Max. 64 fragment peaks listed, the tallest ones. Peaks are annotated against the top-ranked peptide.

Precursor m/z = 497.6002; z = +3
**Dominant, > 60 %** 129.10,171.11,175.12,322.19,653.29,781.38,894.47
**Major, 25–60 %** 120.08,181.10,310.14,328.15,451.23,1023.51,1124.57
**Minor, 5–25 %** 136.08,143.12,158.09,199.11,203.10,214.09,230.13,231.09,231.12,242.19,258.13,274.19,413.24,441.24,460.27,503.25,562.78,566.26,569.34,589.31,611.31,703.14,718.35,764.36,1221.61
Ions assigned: y6 781.38, b2 171.11, y5 653.29, y2 322.19, y7 894.47, y1 175.12, int PTE 328.15, int PT-H2O 181.10, int PTE-H2O 310.14, y3 451.23, y8 1023.51, y9 1124.57, imm(F) 120.08, int PT 199.11, y9(2+) 562.78, y10(2+) 611.31, y10 1221.61, a2 143.12, y6-NH3 764.36, y1-NH3 158.09, y8-H2O(2+) 503.25, y4 566.26, int PTEI 441.24, a3 242.19
Putative peptide: IGVPTEIKSDEFR (prob. 0.99)
PTMs: none
Intensity explained: 78%
Cleavages seen: 11 of 12
Order not fixed by the main ion series: I1-G2

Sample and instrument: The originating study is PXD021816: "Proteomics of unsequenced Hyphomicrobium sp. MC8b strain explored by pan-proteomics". The sample was prepared from Hyphomicrobium sp. MC8b. Sample details: strain: MC8b; material: cells; medium: mineral minimal medium; time: exponential phase; genome: PRJEB40967. Protease: trypsin. These spectra were measured on Q Exactive HF.